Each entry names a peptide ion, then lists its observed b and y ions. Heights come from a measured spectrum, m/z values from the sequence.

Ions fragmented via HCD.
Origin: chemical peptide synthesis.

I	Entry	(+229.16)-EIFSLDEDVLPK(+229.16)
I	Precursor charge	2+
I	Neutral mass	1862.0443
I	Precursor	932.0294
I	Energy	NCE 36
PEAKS
359.213 | 32 b1
376.276 | 11 y1
472.297 | 23 b2
473.328 | 100 y2
586.413 | 13 y3
619.365 | 15 b3
706.397 | 12 b4
800.508 | 4 y5
819.481 | 5 b5
929.551 | 3 y6
934.508 | 12 b6
1044.578 | 3 y7
1063.551 | 4 b7
1178.578 | 18 b8
1244.694 | 1 y9
1277.646 | 7 b9
1390.730 | 5 b10
1391.762 | 5 y10

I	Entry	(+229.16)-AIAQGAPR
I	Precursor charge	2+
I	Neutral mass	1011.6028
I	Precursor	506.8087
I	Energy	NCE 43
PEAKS
175.119 | 36 y1
272.172 | 32 y2
300.167 | 4 y6++
301.207 | 75 b1
343.209 | 5 y3
400.230 | 14 y4
414.291 | 62 b2
485.328 | 55 b3
528.289 | 11 y5
599.326 | 32 y6
613.387 | 37 b4
670.409 | 100 b5
712.410 | 26 y7
741.446 | 30 b6

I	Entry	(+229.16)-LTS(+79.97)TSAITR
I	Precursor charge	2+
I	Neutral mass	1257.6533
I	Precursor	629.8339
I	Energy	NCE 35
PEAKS
175.119 | 100 y1
276.167 | 21 y2
343.254 | 62 b1
389.251 | 14 y3
444.302 | 23 b2
460.288 | 23 y4
547.320 | 15 y5
648.367 | 48 y6
870.417 | 8 b6
983.501 | 5 b7

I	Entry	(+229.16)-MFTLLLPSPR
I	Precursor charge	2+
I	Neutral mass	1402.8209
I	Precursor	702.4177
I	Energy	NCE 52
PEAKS
175.119 | 33 y1
272.172 | 27 y2
359.204 | 5 y3
361.211 | 68 b1
456.257 | 24 y4
508.279 | 52 b2
569.341 | 7 y5
609.327 | 100 b3
682.425 | 3 y6
722.411 | 47 b4
795.509 | 2 y7
835.495 | 11 b5
896.556 | 1 y8
1043.625 | 2 y9

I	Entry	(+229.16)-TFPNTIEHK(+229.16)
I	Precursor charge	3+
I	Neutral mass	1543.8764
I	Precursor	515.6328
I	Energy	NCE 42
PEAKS
257.171 | 33 y2++
321.692 | 2 y3++
331.218 | 29 b1
376.276 | 74 y1
478.286 | 100 b2
513.335 | 42 y2
534.306 | 1 y7++
642.377 | 23 y3
689.382 | 34 b4
755.461 | 4 y4
790.430 | 16 b5
856.509 | 1 y5
903.514 | 2 b6
1032.556 | 2 b7

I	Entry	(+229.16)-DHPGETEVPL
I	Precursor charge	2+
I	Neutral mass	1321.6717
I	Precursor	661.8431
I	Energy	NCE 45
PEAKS
229.155 | 77 y2
345.197 | 69 b1
383.190 | 25 b5++
433.714 | 7 b6++
482.256 | 100 b2
498.235 | 3 b7++
579.309 | 2 b3
636.330 | 4 b4
765.373 | 6 b5
866.421 | 2 b6
995.463 | 4 b7

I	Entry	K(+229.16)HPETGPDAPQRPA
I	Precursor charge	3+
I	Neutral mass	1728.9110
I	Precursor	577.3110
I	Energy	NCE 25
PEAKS
187.108 | 3 y2
248.166 | 3 b2++
296.692 | 1 b3++
343.209 | 2 y3
361.213 | 37 b4++
411.737 | 13 b5++
426.222 | 5 y8++
440.248 | 19 b6++
495.324 | 80 b2
505.257 | 3 y10++
546.288 | 31 b8++
568.320 | 11 y5
581.806 | 10 b9++
618.304 | 100 y12++
639.357 | 22 y6
851.437 | 14 y8
908.458 | 17 y9
1009.506 | 29 y10
1138.549 | 3 y11
1235.601 | 3 y12

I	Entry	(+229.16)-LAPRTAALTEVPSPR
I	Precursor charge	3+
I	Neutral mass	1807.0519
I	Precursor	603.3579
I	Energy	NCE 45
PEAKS
175.119 | 69 y1
228.632 | 3 y4++
272.172 | 38 y2
334.226 | 21 b4++
343.254 | 58 b1
359.204 | 10 y3
384.750 | 3 b5++
414.291 | 100 b2
420.269 | 3 b6++
455.787 | 19 b7++
456.257 | 69 y4
512.329 | 15 b8++
555.325 | 68 y5
562.853 | 22 b9++
627.374 | 75 b10++
676.909 | 14 b11++
684.367 | 24 y6
697.891 | 6 y13++
785.415 | 38 y7
839.530 | 4 b6
898.499 | 22 y8
910.567 | 4 b7
969.536 | 22 y9
1040.573 | 18 y10
1141.621 | 21 y11
1253.741 | 17 b10

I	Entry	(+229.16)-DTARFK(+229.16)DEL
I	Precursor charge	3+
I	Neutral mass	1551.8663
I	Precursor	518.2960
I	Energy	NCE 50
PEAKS
132.102 | 14 y1
337.195 | 23 b4++
345.197 | 100 b1
410.729 | 1 b5++
446.245 | 78 b2
517.282 | 37 b3
554.322 | 2 y7++
604.845 | 5 y8++
733.429 | 5 y4
820.451 | 13 b5
880.498 | 5 y5

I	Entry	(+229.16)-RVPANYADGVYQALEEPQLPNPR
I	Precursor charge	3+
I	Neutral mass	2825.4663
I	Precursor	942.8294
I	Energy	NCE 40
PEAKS
175.119 | 21 y1
272.172 | 23 y2
384.240 | 13 b5++
386.271 | 23 b1
411.235 | 4 y7++
465.772 | 15 b6++
483.267 | 45 y4
485.340 | 7 b2
501.290 | 16 b7++
558.804 | 94 b8++
587.314 | 82 b9++
596.352 | 16 y5
636.849 | 29 b10++
718.380 | 15 b11++
724.410 | 8 y6
767.473 | 14 b5
782.409 | 23 b12++
817.928 | 5 b13++
821.463 | 100 y7
930.536 | 6 b6
950.505 | 27 y8
1001.573 | 7 b7
1079.548 | 27 y9
1116.600 | 48 b8
1172.610 | 4 b19++
1173.621 | 39 b9
1192.632 | 21 y10
1263.669 | 27 y11
1272.690 | 14 b10
1391.728 | 11 y12
1435.753 | 8 b11
1554.791 | 7 y13
1563.812 | 4 b12

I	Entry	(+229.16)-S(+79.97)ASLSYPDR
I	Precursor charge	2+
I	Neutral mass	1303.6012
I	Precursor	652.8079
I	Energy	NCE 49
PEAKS
175.119 | 100 y1
290.146 | 3 y2
387.199 | 17 y3
397.169 | 6 b1
550.262 | 6 y4
637.294 | 5 y5
750.378 | 2 y6
837.410 | 2 y7
908.447 | 2 y8

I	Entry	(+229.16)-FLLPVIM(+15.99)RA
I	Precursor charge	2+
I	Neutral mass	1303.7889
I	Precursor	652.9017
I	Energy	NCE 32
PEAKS
246.156 | 6 y2
377.239 | 52 b1
393.191 | 2 y3
490.323 | 52 b2
603.407 | 100 b3
605.344 | 2 y5
608.378 | 19 b8++
700.460 | 3 b4
702.397 | 38 y6
799.528 | 40 b5
815.481 | 13 y7
912.612 | 21 b6
928.565 | 14 y8
1059.647 | 3 b7